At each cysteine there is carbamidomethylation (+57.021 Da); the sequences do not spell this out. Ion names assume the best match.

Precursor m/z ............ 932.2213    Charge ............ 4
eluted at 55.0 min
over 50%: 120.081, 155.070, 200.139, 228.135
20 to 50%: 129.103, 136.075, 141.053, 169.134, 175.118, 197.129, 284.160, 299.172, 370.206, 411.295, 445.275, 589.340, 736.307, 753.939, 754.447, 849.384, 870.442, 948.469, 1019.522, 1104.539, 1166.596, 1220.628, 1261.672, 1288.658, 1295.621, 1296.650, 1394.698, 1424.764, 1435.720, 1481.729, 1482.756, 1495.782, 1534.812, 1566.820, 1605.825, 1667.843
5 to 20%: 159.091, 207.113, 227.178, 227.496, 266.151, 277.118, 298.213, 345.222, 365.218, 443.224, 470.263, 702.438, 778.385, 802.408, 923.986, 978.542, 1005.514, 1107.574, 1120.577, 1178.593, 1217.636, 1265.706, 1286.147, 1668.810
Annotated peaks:
| m/z | ion |
|---|---|
| 175.12 | y1 |
| 345.22 | y3 |
| 589.34 | y5 |
| 702.44 | y6 |
| 978.54 | y8 |
| 1107.57 | y9 |
| 443.22 | b4 |
| 870.44 | b8 |
| 1668.81 | y29-H2O^2 |
| 120.08 | imm. F |
Candidate peptides:
  KNEAAINEIMEDLDTNVDKQLSFEEFIMLVAR: good
Molecular formula: C162H261N41O55S2; Calculated mass: 3724.8328 Da; Bonds covered: 8 of 31; From protein: Protein S100-A9 (S100A9, P28783); Location: 54-85

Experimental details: Organism(s): Bos taurus. Conditions of this sample: strain: Holstein; material: rumen epithelium. Proteins were cut into peptides with trypsin. Fragment spectra were generated by HCD and measured on Q Exactive HF.